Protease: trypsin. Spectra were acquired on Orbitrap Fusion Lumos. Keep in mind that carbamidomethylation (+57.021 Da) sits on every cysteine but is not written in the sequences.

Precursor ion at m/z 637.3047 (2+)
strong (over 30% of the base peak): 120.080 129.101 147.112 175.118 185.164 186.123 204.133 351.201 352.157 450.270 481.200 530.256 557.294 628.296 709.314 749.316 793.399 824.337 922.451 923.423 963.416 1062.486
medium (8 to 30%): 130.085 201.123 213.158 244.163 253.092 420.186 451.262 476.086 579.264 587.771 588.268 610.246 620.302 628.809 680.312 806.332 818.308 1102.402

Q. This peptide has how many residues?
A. Peptide length = 11 residues.

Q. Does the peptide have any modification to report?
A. None.

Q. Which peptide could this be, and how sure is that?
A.
* VDHELDDVFGK (near certain)

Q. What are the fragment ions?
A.
204.13 → y2+
530.26 → y9++
129.10 → y1-H2O+
824.34 → b7+
923.42 → b8+
922.45 → y8+
351.20 → y3+
793.40 → y7+
120.08 → Imm-F
147.11 → y1+
481.20 → b4+
352.16 → b3+
628.30 → precursor-H2O++
186.12 → y2-H2O+
709.31 → b6+
450.27 → y4+
253.09 → internal DH
130.09 → y1-NH3+
680.31 → y6+
588.27 → y10++ M+1
579.26 → y10-NH3++
806.33 → b7-H2O+
587.77 → y10++

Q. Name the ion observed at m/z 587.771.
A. For m/z 587.771, the assignment is y10++: the last 10 residues (DHELDDVFGK), charge 2+.

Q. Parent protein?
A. Cytochrome P450 4V2 (CYP4V2, Q6ZWL3), residues 355 to 365.

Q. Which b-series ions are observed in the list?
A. b3, b4, b6, b7 and b8.

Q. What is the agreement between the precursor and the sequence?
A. -3.0 ppm, based on a calculated m/z of 637.3066.